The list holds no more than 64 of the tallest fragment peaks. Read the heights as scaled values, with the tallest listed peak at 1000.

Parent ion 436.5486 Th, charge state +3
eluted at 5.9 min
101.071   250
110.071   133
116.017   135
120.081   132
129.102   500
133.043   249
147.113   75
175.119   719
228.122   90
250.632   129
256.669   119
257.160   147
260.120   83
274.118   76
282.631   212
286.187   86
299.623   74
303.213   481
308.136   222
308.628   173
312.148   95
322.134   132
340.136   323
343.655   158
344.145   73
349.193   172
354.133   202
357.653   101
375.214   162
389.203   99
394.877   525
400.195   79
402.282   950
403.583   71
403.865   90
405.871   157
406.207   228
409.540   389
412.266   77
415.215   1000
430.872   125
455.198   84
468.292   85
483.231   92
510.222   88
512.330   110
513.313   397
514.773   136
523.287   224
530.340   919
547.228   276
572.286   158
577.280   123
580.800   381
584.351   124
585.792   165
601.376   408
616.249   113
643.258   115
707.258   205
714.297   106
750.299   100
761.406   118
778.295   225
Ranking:
- M(+15.99)DRQC(+57.02)AQVKR - confident
PTMs: oxidation on M1 and carbamidomethylation on C5 | Chemical formula: C50H90N20O17S2 | Precursor mass error: +0.4 ppm | Explained intensity: 61% | Bond coverage: 8 of 9 | Protein's organism: Homo sapiens | Neutral mass: 1306.624 Da
Identified fragments:
immonium Q: 101.071
immonium C(cam): 133.043
y1+: 175.119
y4-NH3++: 257.160
b4++: 274.118
y2-NH3+: 286.187
y2+: 303.213
y8+++: 349.193
b5++: 354.133
internal DRQ: 400.195
y3+: 402.282
precursor-CH4SO+++: 415.215
precursor-NH3+++: 430.872
b4-CH4SO+: 483.231
y4-H2O+: 512.330
y4-NH3+: 513.313
y8-NH3++: 514.773
y8++: 523.287
y4+: 530.340
b4+: 547.228
y9-NH3++: 572.286
y9++: 580.800
y5-NH3+: 584.351
y5+: 601.376
b5-CH4SO+: 643.258
b5+: 707.258
b6-CH4SO+: 714.297
a6+: 750.299
y6+: 761.406
b6+: 778.295

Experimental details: The sample was sourced from Homo sapiens. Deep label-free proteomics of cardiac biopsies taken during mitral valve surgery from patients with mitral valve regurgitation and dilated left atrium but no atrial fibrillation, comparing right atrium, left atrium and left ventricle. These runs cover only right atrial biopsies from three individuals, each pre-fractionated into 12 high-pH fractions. Sample conditions: material: right atrium biopsy; clinical group: mitral valve regurgitation; fraction: 1. The digestion used trypsin. Data were collected with HCD fragmentation on Q Exactive.